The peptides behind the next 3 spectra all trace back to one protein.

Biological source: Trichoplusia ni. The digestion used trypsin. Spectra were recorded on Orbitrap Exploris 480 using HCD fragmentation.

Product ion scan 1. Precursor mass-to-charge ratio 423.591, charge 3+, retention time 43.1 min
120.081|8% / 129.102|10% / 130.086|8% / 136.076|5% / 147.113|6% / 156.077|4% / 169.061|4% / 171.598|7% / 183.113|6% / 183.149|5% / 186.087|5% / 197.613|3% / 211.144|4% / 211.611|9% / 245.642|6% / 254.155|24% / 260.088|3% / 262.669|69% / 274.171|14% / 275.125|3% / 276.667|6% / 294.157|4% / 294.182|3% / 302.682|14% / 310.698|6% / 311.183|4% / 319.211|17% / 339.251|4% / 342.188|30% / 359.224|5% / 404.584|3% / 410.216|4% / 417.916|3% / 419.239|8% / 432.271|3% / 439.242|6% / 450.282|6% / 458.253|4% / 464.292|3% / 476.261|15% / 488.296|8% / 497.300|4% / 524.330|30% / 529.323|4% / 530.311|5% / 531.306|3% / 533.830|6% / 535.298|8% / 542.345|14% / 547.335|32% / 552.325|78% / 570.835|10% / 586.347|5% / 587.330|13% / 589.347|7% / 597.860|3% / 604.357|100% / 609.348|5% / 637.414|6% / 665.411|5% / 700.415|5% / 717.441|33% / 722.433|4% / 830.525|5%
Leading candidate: GQRPLLGPRFK
Estimated confidence: 99%
Annotated peaks:
120.081|8% <imm F> / 129.102|10% <y1-18> / 130.086|8% <y1-17> / 136.076|5% <n/a> / 147.113|6% <y1> / 156.077|4% <n/a> / 169.061|4% <b2-17> / 171.598|7% <b3(2+)> / 183.113|6% <n/a> / 183.149|5% <int(PL-28)> / 186.087|5% <b2> / 197.613|3% <n/a> / 211.144|4% <int(PL)> / 211.611|9% <b4-17(2+)> / 245.642|6% <n/a> / 254.155|24% <n/a> / 260.088|3% <n/a> / 262.669|69% <n/a> / 274.171|14% <y4(2+)> / 275.125|3% <n/a> / 276.667|6% <b5(2+)> / 294.157|4% <n/a> / 294.182|3% <y2> / 302.682|14% <y5(2+)> / 310.698|6% <n/a> / 311.183|4% <int(GPR)> / 319.211|17% <n/a> / 339.251|4% <n/a> / 342.188|30% <b3> / 359.224|5% <y6(2+)> / 404.584|3% <y10(3+)> / 410.216|4% <n/a> / 417.916|3% <p-17(3+)> / 419.239|8% <n/a> / 432.271|3% <y3-18> / 439.242|6% <b4> / 450.282|6% <y3> / 458.253|4% <int(GPRF)> / 464.292|3% <y8(2+)> / 476.261|15% <n/a> / 488.296|8% <b9(2+)> / 497.300|4% <n/a> / 524.330|30% <a5> / 529.323|4% <y4-18> / 530.311|5% <y4-17> / 531.306|3% <n/a> / 533.830|6% <y9-17(2+)> / 535.298|8% <b5-17> / 542.345|14% <y9(2+)> / 547.335|32% <y4> / 552.325|78% <b5> / 570.835|10% <n/a> / 586.347|5% <n/a> / 587.330|13% <y5-17> / 589.347|7% <n/a> / 597.860|3% <y10-17(2+)> / 604.357|100% <y5> / 609.348|5% <n/a> / 637.414|6% <a6> / 665.411|5% <b6> / 700.415|5% <y6-17> / 717.441|33% <y6> / 722.433|4% <b7> / 830.525|5% <y7>

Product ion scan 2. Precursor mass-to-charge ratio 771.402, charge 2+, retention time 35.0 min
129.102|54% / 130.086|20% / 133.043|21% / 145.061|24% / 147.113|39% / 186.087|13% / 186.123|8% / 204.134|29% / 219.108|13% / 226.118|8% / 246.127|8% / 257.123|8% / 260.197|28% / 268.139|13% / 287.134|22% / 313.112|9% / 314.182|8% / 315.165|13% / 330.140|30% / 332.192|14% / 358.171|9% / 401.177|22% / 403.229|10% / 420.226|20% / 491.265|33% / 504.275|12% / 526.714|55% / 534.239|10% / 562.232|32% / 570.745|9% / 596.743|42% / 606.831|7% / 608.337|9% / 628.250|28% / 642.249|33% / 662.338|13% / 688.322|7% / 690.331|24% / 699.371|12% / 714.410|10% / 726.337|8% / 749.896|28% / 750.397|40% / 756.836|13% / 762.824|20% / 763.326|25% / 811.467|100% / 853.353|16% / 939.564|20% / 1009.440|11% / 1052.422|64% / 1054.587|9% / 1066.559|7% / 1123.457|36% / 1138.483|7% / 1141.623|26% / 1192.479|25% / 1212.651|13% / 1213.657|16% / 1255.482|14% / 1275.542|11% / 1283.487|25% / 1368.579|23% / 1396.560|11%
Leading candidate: (+43.01)-TGQASDKPPLTAQGK
Estimated confidence: 90%
Annotated peaks:
129.102|54% <y1-18> / 130.086|20% <y1-17> / 133.043|21% <n/a> / 145.061|24% <b1> / 147.113|39% <y1> / 186.087|13% <n/a> / 186.123|8% <y2-18> / 204.134|29% <y2> / 219.108|13% <n/a> / 226.118|8% <n/a> / 246.127|8% <n/a> / 257.123|8% <int(GQA)> / 260.197|28% <n/a> / 268.139|13% <n/a> / 287.134|22% <int(QAS)> / 313.112|9% <b3-17> / 314.182|8% <y3-18> / 315.165|13% <y3-17> / 330.140|30% <b3> / 332.192|14% <y3> / 358.171|9% <int(TAQG)> / 401.177|22% <b4> / 403.229|10% <y4> / 420.226|20% <n/a> / 491.265|33% <n/a> / 504.275|12% <y5> / 526.714|55% <n/a> / 534.239|10% <n/a> / 562.232|32% <n/a> / 570.745|9% <n/a> / 596.743|42% <n/a> / 606.831|7% <y12(2+)> / 608.337|9% <int(PPLTAQ)> / 628.250|28% <n/a> / 642.249|33% <n/a> / 662.338|13% <n/a> / 688.322|7% <n/a> / 690.331|24% <n/a> / 699.371|12% <y14(2+)> / 714.410|10% <y7> / 726.337|8% <n/a> / 749.896|28% <n/a> / 750.397|40% <n/a> / 756.836|13% <n/a> / 762.824|20% <n/a> / 763.326|25% <n/a> / 811.467|100% <y8> / 853.353|16% <n/a> / 939.564|20% <y9> / 1009.440|11% <n/a> / 1052.422|64% <n/a> / 1054.587|9% <y10> / 1066.559|7% <n/a> / 1123.457|36% <n/a> / 1138.483|7% <n/a> / 1141.623|26% <y11> / 1192.479|25% <n/a> / 1212.651|13% <y12> / 1213.657|16% <y12 M+1> / 1255.482|14% <n/a> / 1275.542|11% <n/a> / 1283.487|25% <n/a> / 1368.579|23% <n/a> / 1396.560|11% <n/a>

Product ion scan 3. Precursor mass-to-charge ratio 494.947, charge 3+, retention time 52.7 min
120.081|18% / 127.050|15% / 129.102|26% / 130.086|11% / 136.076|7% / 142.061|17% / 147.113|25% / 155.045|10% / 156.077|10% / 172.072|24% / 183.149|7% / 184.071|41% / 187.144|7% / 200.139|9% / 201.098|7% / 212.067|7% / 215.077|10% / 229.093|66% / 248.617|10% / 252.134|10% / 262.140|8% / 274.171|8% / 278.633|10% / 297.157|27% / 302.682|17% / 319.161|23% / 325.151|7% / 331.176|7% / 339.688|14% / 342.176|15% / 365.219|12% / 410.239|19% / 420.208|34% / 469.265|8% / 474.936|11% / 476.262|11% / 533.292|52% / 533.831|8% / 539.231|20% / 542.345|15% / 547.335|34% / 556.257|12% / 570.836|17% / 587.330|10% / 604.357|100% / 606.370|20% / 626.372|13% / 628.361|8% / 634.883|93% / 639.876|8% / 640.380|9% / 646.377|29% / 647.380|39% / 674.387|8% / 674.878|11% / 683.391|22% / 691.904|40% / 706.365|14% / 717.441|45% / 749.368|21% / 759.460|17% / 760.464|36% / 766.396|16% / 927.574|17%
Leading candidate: (+43.01)-GNGQRPLLGPRFK
Estimated confidence: 85%
Not ruled out: something else 15%
Annotated peaks:
120.081|18% <imm F> / 127.050|15% <n/a> / 129.102|26% <y1-18> / 130.086|11% <y1-17> / 136.076|7% <n/a> / 142.061|17% <n/a> / 147.113|25% <y1> / 155.045|10% <n/a> / 156.077|10% <n/a> / 172.072|24% <int(NG)> / 183.149|7% <n/a> / 184.071|41% <n/a> / 187.144|7% <n/a> / 200.139|9% <n/a> / 201.098|7% <n/a> / 212.067|7% <n/a> / 215.077|10% <b2> / 229.093|66% <n/a> / 248.617|10% <n/a> / 252.134|10% <n/a> / 262.140|8% <n/a> / 274.171|8% <y4(2+)> / 278.633|10% <b5(2+)> / 297.157|27% <n/a> / 302.682|17% <y5(2+)> / 319.161|23% <n/a> / 325.151|7% <n/a> / 331.176|7% <n/a> / 339.688|14% <n/a> / 342.176|15% <n/a> / 365.219|12% <n/a> / 410.239|19% <n/a> / 420.208|34% <n/a> / 469.265|8% <n/a> / 474.936|11% <n/a> / 476.262|11% <n/a> / 533.292|52% <n/a> / 533.831|8% <y9-17(2+)> / 539.231|20% <b5-17> / 542.345|15% <y9(2+)> / 547.335|34% <y4> / 556.257|12% <b5> / 570.836|17% <n/a> / 587.330|10% <y5-17> / 604.357|100% <y5> / 606.370|20% <y10(2+)> / 626.372|13% <y11-17(2+)> / 628.361|8% <n/a> / 634.883|93% <y11(2+)> / 639.876|8% <n/a> / 640.380|9% <n/a> / 646.377|29% <n/a> / 647.380|39% <n/a> / 674.387|8% <n/a> / 674.878|11% <n/a> / 683.391|22% <y12-17(2+)> / 691.904|40% <y12(2+)> / 706.365|14% <n/a> / 717.441|45% <y6> / 749.368|21% <b7-17> / 759.460|17% <n/a> / 760.464|36% <n/a> / 766.396|16% <b7> / 927.574|17% <y8>

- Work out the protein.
  Bifunctional UDP-N-acetylglucosamine transferase and deubiquitinase ALG13 (LOC113500182, A0A7E5W7U2).

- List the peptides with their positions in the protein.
  TGQASDKPPLTAQGK (686-700), GNGQRPLLGPRFK (701-713), GQRPLLGPRFK (703-713).

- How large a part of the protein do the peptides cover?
  3% (28 of 857 residues).